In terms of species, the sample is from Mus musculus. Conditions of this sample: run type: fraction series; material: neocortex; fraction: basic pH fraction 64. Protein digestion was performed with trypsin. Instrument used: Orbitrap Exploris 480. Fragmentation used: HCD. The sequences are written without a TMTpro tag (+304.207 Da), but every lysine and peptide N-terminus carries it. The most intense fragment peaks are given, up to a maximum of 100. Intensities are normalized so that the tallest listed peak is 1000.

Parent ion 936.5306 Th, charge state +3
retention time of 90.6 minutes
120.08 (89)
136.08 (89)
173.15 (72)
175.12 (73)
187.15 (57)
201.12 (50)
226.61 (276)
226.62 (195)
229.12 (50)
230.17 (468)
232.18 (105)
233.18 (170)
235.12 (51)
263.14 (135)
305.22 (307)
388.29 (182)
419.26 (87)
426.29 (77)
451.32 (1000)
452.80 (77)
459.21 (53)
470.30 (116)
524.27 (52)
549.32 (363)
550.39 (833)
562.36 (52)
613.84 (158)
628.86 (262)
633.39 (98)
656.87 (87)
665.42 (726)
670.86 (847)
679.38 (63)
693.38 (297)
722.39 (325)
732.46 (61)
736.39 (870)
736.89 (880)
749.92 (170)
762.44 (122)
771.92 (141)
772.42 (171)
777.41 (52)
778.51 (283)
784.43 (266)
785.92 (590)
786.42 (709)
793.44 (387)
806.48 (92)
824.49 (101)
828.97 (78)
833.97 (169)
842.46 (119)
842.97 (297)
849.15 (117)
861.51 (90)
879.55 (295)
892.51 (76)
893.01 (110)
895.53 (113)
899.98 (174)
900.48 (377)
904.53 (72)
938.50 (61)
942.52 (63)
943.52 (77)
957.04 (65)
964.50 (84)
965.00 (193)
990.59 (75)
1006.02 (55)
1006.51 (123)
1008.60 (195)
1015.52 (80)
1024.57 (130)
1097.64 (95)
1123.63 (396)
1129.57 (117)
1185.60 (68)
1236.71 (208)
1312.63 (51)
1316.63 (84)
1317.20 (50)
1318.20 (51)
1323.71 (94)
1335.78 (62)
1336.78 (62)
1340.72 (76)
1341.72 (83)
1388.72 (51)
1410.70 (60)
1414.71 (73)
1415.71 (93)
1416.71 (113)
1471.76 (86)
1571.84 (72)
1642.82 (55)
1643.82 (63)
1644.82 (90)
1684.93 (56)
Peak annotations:
* 263.14 = y2+
* 824.49 = y4+
* 895.53 = y5+
* 1024.57 = y6+
* 470.30 = b3++
* 628.86 = b6++
* 693.38 = b7++
* 749.92 = b8++
* 793.44 = b9++
* 1684.93 = b10+
* 842.97 = b10++
* 892.51 = b11++
* 957.04 = b12++
* 806.48 = y4-H2O+
* 784.43 = b9-H2O++
* 833.97 = b10-H2O++
* 120.08 = imm. F
* 305.22 = intact tag
* 893.01 = b11++ 13C
Possible identities:
#1 SKDTTDELSVVEAKEPF | 99%
PTMs: only the fixed ones | Chemical formula: C106[13C]21H206N22[15N]6O41 | Bond coverage: 10 of 16 | Observed mass: 2806.570 Da